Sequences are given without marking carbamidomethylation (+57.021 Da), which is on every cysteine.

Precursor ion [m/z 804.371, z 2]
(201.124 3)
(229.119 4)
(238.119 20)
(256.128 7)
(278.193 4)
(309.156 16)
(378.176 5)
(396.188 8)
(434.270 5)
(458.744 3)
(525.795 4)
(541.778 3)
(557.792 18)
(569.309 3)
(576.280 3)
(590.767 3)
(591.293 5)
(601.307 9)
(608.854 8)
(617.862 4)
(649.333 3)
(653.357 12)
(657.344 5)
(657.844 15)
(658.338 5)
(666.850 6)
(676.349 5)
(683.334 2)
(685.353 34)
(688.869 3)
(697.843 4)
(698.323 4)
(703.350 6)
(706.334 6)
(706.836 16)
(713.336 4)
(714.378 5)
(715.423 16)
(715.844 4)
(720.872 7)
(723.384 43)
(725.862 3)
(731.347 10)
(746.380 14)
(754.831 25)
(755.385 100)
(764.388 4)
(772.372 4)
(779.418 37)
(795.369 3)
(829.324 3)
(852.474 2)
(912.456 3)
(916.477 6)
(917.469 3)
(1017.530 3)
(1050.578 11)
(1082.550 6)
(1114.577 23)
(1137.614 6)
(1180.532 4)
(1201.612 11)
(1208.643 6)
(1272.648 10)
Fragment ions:
m/z 278.193: y2 +PR[+6.0201]
m/z 779.418: y7
m/z 916.477: y8 +H
m/z 458.744: y8^2
m/z 1017.530: y9 +T
m/z 1114.577: y10 +P
m/z 557.792: y10^2
m/z 1201.612: y11 +S
m/z 601.307: y11^2
m/z 1272.648: y12 +A
m/z 685.353: y13^2 +P
m/z 720.872: y14^2 +A
m/z 829.324: b8
m/z 715.423: y7-CH4SO
m/z 852.474: y8-CH4SO
m/z 1050.578: y10-CH4SO
m/z 525.795: y10-CH4SO^2
m/z 1137.614: y11-CH4SO
m/z 569.309: y11-CH4SO^2
m/z 1208.643: y12-CH4SO
m/z 653.357: y13-CH4SO^2
m/z 676.349: y13-H2O^2
m/z 688.869: y14-CH4SO^2
m/z 238.119: b3-H3PO4
m/z 309.156: b4-H3PO4
m/z 396.188: b5-H3PO4
m/z 731.347: b8-H3PO4
m/z 755.385: precursor-H3PO4^2
m/z 772.372: precursor-CH4SO^2
m/z 795.369: precursor-H2O^2
m/z 256.128: int(PAS)
m/z 591.293: int(PASPTH)
Rank 1: S[+79.9663]APASPTHPGLM[+15.9949]SPR[+6.0201]
Conf.: near certain
Modifications: phosphorylation on S1, oxidation on M12 and a heavy SILAC label on R15 | Chemical formula: C58[13C]6H105N20O24PS | Calculated monoisotopic mass: 1606.7270 Da | Explained intensity: 64% | Cleavages seen: 9 of 14 | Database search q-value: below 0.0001 | Taxon: Homo sapiens | Order not fixed by the main ion series: P9-S13, P14-R15

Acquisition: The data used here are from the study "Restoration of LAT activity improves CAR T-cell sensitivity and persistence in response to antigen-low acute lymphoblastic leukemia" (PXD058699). The origin of the sample is Homo sapiens. Conditions of this sample: strain: Jurkat (CD22BBz CAR clone) co-incubated with NALM6; material: cells; time: 15 min co-incubation; extract: phosphopeptides (TiO2 and Fe-NTA enrichment); fraction: high pH fraction 5. Protease for the digest: trypsin. Spectra were recorded on Q Exactive HF-X using HCD fragmentation.